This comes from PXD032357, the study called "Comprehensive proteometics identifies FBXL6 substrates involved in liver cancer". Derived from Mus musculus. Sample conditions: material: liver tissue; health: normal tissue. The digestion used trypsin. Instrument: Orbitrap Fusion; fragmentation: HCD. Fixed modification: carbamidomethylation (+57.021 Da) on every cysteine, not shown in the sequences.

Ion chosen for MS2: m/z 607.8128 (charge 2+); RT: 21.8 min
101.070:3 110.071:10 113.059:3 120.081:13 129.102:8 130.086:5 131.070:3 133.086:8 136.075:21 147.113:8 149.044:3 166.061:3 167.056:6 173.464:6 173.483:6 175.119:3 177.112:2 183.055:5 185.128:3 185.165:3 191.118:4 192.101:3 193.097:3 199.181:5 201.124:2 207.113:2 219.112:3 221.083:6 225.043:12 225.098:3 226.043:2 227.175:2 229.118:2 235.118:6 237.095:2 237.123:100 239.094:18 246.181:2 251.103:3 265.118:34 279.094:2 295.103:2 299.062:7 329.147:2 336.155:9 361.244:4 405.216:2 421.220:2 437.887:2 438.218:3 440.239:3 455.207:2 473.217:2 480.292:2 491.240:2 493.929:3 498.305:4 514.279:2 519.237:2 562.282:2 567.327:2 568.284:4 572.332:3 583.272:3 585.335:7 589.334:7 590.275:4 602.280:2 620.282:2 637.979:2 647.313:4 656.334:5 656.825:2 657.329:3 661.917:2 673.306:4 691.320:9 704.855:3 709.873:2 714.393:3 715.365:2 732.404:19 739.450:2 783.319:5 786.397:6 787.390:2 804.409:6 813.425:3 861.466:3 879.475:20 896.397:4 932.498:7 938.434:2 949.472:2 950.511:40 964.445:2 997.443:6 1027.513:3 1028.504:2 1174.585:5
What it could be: {"TYAFFSHTIK": "almost certain"}
Mods: none | Molecular formula: C59H83N13O15 | Mass error: -1.7 ppm | Intensity explained: 55% | Backbone bonds with an ion: 7 of 9 | Protein match: Alpha-aminoadipic semialdehyde synthase, mitochondrial (Aass, Q99K67) | Position in protein: 105-114 | Neutral mass: 1213.611 Da
Peak annotations: immonium H (110.071); immonium F (120.081); y1-H2O+ (129.102); y1-NH3+ (130.086); immonium Y (136.075); y1+ (147.113); internal AF-CO (191.118); internal AF (219.112); internal SH (225.098); a2+ (237.123); b2+ (265.118); b3+ (336.155); y3+ (361.244); y7++ (440.239); internal FSHT (473.217); y4-H2O+ (480.292); y4+ (498.305); internal FFSH (519.237); y5-H2O+ (567.327); y5+ (585.335); y6-H2O+ (714.393); y6+ (732.404); y7-H2O+ (861.466); y7+ (879.475); y8-H2O+ (932.498); y8+ (950.511)
Probable co-eluting peptide: TYFPHFDVSHGSAQVK, 3+, precursor 607.30. Ions: y2+ (246.181); y6+ (589.334); y8+ (813.425); y10+ (1027.513); y11+ (1174.585)